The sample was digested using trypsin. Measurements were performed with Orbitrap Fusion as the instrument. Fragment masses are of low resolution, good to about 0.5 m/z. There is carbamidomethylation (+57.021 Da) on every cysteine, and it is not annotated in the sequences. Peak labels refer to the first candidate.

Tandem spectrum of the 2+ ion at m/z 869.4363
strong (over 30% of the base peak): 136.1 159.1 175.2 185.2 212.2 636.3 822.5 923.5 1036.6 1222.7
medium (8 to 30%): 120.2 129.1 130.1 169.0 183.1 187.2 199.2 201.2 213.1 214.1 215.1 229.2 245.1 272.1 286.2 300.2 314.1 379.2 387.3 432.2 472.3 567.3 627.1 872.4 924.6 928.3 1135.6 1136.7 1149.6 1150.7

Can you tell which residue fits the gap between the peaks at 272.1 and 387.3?
The interval measures 115.2 and matches aspartate (D), residue mass 115.0.

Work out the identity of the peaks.
y1+ 175.2
y3+ 379.2
y6+ 636.3
y8+ 822.5
y9+ 923.5
y10+ 1036.6
y11+ 1135.6
y12+ 1222.7
b2+ 159.1
b3+ 272.1
b4+ 387.3
y2-NH3+ 215.1
F immonium 120.2
y9+ isotope 924.6
y11+ isotope 1136.7

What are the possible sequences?
TGLDESVLTGEGTVFGR (99%)

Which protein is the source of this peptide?
Carboxyltransferase subunit of acetyl-CoA carboxylase (accD3, I7G8E8), residues 46 to 62.